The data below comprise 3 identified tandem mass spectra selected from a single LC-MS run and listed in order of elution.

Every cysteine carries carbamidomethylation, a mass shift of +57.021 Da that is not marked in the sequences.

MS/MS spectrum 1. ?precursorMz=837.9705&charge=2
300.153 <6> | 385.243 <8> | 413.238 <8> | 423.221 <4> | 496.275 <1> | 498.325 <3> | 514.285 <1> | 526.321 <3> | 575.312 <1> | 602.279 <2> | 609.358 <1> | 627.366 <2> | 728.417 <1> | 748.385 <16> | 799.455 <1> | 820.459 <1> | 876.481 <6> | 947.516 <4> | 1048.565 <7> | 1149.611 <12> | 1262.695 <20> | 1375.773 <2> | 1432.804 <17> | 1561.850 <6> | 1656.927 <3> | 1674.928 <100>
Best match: LEGIITTAKPLDFEK (very high, 99%)
Identified fragments: y3 at 423.221 | y6 at 748.385 | y7 at 876.481 | y8 at 947.516 | y9 at 1048.565 | y10 at 1149.611 | y10^2 at 575.312 | y11 at 1262.695 | y12 at 1375.773 | y13 at 1432.804 | y14 at 1561.850 | b3 at 300.153 | b4 at 413.238 | b5 at 526.321 | b6 at 627.366 | b7 at 728.417 | b8 at 799.455 | b6-H2O at 609.358 | a4 at 385.243 | a5 at 498.325 | precursor at 1674.928 | PLDFE internal at 602.279

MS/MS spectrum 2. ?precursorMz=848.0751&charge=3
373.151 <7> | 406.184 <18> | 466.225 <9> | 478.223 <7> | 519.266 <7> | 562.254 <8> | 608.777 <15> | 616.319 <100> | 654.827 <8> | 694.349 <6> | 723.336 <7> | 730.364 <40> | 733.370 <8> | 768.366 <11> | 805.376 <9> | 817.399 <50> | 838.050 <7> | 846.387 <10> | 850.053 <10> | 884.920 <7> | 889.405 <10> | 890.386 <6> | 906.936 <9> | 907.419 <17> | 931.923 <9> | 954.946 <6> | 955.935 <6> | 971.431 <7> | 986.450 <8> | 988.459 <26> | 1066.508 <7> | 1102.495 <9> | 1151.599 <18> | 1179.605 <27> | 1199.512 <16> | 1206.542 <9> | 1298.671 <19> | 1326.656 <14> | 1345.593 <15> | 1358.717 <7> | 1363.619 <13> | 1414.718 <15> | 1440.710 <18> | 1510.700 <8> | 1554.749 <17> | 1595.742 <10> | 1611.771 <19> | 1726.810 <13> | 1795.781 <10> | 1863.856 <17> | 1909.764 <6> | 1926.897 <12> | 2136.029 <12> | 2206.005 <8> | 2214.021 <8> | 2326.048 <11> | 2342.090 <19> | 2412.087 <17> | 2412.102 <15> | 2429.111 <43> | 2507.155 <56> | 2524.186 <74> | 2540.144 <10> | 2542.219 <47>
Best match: ISGAEIHVGDSLFNNGNSNPLCAR (very high, 99%)
Identified fragments: y3 at 406.184 | y4 at 519.266 | y5 at 616.319 | y6 at 730.364 | y7 at 817.399 | y8^2 at 466.225 | y9 at 988.459 | y10 at 1102.495 | y11^2 at 608.777 | y12 at 1363.619 | y18^2 at 986.450 | y20 at 2214.021 | y22 at 2342.090 | y23 at 2429.111 | b11 at 1066.508 | b12 at 1179.605 | b13 at 1326.656 | b14 at 1440.710 | b15 at 1554.749 | b16 at 1611.771 | b18^2 at 906.936 | b19 at 1926.897 | y9-NH3 at 971.431 | y11-NH3 at 1199.512 | y12-H2O at 1345.593 | y23-NH3 at 2412.102 | y23-NH3^2 at 1206.542 | b13-H2O^2 at 654.827 | b19-H2O^2 at 954.946 | a12 at 1151.599 | a13 at 1298.671

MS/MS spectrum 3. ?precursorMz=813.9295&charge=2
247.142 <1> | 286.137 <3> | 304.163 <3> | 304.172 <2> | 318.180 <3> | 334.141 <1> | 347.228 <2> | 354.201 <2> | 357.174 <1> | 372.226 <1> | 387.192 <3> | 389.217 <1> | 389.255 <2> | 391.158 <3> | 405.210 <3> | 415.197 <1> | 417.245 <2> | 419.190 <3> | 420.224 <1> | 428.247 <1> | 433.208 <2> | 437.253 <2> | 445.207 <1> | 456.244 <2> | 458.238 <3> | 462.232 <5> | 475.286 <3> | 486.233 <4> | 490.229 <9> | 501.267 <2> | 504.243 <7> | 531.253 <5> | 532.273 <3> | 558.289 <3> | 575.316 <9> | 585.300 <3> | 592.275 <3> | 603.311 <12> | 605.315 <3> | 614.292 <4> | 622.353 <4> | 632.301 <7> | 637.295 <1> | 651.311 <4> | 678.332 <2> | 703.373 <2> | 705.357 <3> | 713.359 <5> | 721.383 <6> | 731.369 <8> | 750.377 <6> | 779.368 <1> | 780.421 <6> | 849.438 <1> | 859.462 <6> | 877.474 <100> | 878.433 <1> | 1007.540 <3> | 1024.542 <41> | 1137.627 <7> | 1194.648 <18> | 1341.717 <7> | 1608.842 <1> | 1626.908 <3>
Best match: ADVFGLFPGTFQTVK (very high, 99%)
Identified fragments: y3 at 347.228 | y4 at 475.286 | y5 at 622.353 | y7 at 780.421 | y8 at 877.474 | y9 at 1024.542 | y10 at 1137.627 | y11 at 1194.648 | y12 at 1341.717 | b3 at 286.137 | b4 at 433.208 | b5 at 490.229 | b6 at 603.311 | b7 at 750.377 | y8-H2O at 859.462 | b4-H2O at 415.197 | b6-H2O at 585.300 | a4 at 405.210 | a5 at 462.232 | a6 at 575.316 | VF internal at 247.142 | VFG internal at 304.163 | FGL internal at 318.180 | VFGL internal at 417.245 | DVFG internal at 419.190 | PGTFQ internal at 531.253 | PGTFQT internal at 632.301

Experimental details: The enzyme used for digestion was trypsin. Measurements were performed with timsTOF Pro as the instrument.